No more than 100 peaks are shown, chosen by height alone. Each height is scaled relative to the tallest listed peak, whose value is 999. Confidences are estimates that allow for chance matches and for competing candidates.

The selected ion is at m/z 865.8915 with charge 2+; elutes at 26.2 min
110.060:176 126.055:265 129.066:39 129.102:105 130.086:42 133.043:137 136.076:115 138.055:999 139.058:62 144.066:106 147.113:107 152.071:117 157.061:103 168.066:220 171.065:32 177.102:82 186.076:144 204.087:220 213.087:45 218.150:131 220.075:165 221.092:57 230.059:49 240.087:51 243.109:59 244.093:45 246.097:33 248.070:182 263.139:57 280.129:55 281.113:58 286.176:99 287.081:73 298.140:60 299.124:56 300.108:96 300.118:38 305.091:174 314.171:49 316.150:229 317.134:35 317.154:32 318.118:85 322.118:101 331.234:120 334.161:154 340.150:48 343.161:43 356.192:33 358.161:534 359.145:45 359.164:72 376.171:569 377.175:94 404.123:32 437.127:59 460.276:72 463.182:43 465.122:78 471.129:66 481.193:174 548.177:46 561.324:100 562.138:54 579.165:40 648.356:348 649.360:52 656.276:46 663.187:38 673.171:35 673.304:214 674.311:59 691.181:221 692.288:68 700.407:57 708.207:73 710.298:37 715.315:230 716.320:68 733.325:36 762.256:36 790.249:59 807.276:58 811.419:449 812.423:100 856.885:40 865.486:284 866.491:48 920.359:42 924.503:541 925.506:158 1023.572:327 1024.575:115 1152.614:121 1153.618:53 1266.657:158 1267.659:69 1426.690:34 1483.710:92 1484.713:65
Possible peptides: {"C[+57.0215]SGC[+57.0215]NEVLYSTELAK": "99%"}
Molecular formula: C71H115N19O27S2; Theoretical neutral mass: 1729.7651 Da; Mass error: +1.9 ppm; Intensity explained: 44%; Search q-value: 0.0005; Protein match: Acetyl-coenzyme A carboxylase carboxyl transferase subunit beta (accD, A0A129BID4); Position in protein: 30-44; Measured neutral mass: 1729.768 Da; Stretches of unproven order: C1-S2
Identified fragments:
924.50: y8
811.42: y7
648.36: y6
1023.57: y9
691.18: b6-NH3
248.07: b2
305.09: b3
481.19: internal YSTE
220.08: a2
1266.66: y11
925.51: y8 isotope
133.04: a1
218.15: y2
1152.61: y10
331.23: y3
1024.58: y9 isotope
136.08: Y immonium
147.11: y1
129.10: y1-H2O
561.32: y5
812.42: y7 isotope
1483.71: y13
465.12: b4
708.21: b6
287.08: b3-H2O
460.28: y4
1267.66: y11 isotope
1484.71: y13 isotope
437.13: a4
790.25: b7-NH3
807.28: b7
562.14: b5-NH3
1153.62: y10 isotope
649.36: y6 isotope
230.06: b2-H2O
314.17: internal ELA
343.16: internal NEV
130.09: y1-NH3
920.36: b8
579.17: b5
856.89: p-H2O++
1426.69: y12
404.12: internal C[+57.0215]NE

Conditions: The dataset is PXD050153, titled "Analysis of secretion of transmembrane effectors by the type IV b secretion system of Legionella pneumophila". Sampled organism(s): Legionella pneumophila. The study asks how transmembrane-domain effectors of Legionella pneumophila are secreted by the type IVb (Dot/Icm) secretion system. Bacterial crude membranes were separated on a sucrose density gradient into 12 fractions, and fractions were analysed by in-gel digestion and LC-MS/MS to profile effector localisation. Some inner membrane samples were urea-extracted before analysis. Enzymatic digestion was performed using trypsin. Instrument: Q Exactive; fragmentation: HCD.